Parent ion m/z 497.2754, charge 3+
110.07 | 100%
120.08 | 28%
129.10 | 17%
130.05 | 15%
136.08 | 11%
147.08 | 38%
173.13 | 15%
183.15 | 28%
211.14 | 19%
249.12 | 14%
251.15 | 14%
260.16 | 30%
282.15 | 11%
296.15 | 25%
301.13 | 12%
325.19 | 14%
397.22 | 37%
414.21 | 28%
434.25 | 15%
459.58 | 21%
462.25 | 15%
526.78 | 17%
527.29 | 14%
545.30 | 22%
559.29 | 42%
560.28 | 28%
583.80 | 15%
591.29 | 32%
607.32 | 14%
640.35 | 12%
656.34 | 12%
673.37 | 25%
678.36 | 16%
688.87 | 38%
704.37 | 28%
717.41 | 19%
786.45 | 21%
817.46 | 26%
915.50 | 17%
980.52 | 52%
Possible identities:
  LPLNHEILYHLQ (confidence 99%)
Elemental formula: C70H108N18O18; Calculated monoisotopic mass: 1488.8089 Da; Mass error: -3.0 ppm; Cleavages seen: 11 of 11; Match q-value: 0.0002; Termini: one end was not made by the enzyme; Order not fixed by the main ion series: none
What each peak is: 110.07 -> imm H; 688.87 -> y11^2; 147.08 -> y1; 397.22 -> y3; 591.29 -> internal PLNHE; 260.16 -> y2; 183.15 -> a2; 560.28 -> y4; 704.37 -> b6; 414.21 -> internal LYH; 817.46 -> b7; 673.37 -> y5; 786.45 -> y6; 459.58 -> y11^3; 211.14 -> b2; 915.50 -> y7; 526.78 -> y8^2; 130.05 -> y1-NH3; 462.25 -> internal PLNH; 583.80 -> y9^2; 251.15 -> internal HL; 527.29 -> internal ILYH; 325.19 -> internal PLN; 607.32 -> b10-NH3^2; 301.13 -> internal YH; 656.34 -> y5-NH3; 136.08 -> imm Y

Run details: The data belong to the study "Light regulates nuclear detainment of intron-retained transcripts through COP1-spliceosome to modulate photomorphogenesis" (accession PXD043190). Sample: Arabidopsis thaliana. The enzyme used for digestion was trypsin. The fragmentation method was HCD, and the measurements were made on Orbitrap Fusion.